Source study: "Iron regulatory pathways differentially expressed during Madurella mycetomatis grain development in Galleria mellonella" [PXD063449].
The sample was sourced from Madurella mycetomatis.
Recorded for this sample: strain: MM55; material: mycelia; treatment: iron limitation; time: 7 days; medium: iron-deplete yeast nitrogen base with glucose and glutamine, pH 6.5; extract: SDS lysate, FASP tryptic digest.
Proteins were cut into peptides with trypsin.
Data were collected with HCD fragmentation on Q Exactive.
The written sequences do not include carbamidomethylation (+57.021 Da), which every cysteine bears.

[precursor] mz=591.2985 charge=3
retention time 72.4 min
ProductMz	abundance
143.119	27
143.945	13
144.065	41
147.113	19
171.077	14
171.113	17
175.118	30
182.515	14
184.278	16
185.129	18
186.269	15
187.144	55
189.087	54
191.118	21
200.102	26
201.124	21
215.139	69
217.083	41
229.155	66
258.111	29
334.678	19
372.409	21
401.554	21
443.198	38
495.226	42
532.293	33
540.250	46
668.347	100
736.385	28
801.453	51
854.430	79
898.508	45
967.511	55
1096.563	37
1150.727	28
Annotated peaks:
mz,ion
175.118,y_1
668.347,y_5
334.678,y_5^2+
854.430,y_6
967.511,y_7
1096.563,y_8
217.083,b_2
189.087,a_2
Leading candidate: DTIFAQELWHEINR (0.90)
Modifications: none
Molecular formula: C80H118N22O24
Mass error: +2.7 ppm
Explained intensity: 33%
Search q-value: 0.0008
Protein match: Mediator of RNA polymerase II transcription subunit 17 (MED17, A0A175VZQ0)
Position in protein: 287-300
Taxon: Madurella mycetomatis